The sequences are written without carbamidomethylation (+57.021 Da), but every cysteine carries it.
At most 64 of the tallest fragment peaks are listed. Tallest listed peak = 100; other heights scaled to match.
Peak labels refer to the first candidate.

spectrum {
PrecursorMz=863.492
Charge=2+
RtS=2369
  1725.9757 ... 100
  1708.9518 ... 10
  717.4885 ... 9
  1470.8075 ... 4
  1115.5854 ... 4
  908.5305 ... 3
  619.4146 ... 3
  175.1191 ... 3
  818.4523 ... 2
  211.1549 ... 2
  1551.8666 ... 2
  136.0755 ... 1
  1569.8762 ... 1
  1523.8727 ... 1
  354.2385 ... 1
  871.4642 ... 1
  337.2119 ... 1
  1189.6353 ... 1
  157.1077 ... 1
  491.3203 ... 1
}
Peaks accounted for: y1 = 175.12, y7 = 818.45, y11 = 1189.64, y14 = 1470.81, y15 = 1569.88, b9 = 908.53, b15 = 1551.87, y1-H2O = 157.11, a15 = 1523.87, prec = 1725.98, Imm-Y = 136.08
Best candidate: RVPAISNGLPYAQALR
Reliability: 0.90
PTMs: none
Monoisotopic mass: 1724.9686 Da
Cleavages seen: 5 of 15
Observed mass: 1724.969 Da

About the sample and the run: Digestion protease: trypsin. Acquisition instrument: Q Exactive.